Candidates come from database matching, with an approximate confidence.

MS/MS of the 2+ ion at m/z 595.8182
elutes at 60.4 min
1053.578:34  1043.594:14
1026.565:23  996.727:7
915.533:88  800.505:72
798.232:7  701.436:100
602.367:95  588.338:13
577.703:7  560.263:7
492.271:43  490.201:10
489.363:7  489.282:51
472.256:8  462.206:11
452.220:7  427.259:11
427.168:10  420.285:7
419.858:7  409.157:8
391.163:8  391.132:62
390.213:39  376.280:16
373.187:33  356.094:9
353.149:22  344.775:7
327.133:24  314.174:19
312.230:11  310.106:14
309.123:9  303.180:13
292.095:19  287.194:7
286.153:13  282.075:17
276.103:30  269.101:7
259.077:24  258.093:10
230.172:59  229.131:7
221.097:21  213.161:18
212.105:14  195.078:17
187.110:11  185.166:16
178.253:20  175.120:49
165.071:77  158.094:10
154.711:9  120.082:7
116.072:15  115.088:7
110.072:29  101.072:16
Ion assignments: y1 +R 175.120, y3 +GA 303.180, y4 +S 390.213, y5 +V 489.282, y6 +I 602.367, y7 +V 701.436, y8 +V 800.505, y9 +D 915.533, y10 +Q 1043.594, b2 +M(+15.99)Q 276.103, b3 +D 391.132, b4 +V 490.201, y1-NH3 158.094, y2-NH3 229.131, y3-NH3 286.153, y4-NH3 373.187, y5-NH3 472.256, y10-NH3 1026.565, b2-CH4SO 212.105, b2-H2O 258.093, b2-NH3 259.077, b3-CH4SO 327.133, a4 462.206, internal-VI-CO 185.166, internal-VS 187.110, internal-VI 213.161, internal-VVI 312.230, internal-DVV 314.174, internal-DVVI 427.259, imm(Q) 101.072
Peptide call: M(+15.99)QDVVIVSGAR (99%)
Chemical formula: C49H87N15O17S
Calculated mass: 1189.6125 Da
Precursor mass error: +7.8 ppm
Explained intensity: 62%
Backbone bonds with an ion: 9 of 10
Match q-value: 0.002
Protein match: Acetyl-CoA acetyltransferase (Dhaf_3545, B8FQA2)
Species: Desulfitobacterium hafniense
Neutral mass: 1189.622 Da

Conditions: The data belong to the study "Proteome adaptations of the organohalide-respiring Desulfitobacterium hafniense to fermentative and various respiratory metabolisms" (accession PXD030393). Species of origin: Desulfitobacterium hafniense DCB-2. Sample conditions: strain: DCB-2; material: cells; extract: OFF-Gel peptide fraction; fraction: 04. Proteins were subjected to digestion with trypsin. Spectra were recorded on Orbitrap Fusion Lumos using HCD fragmentation.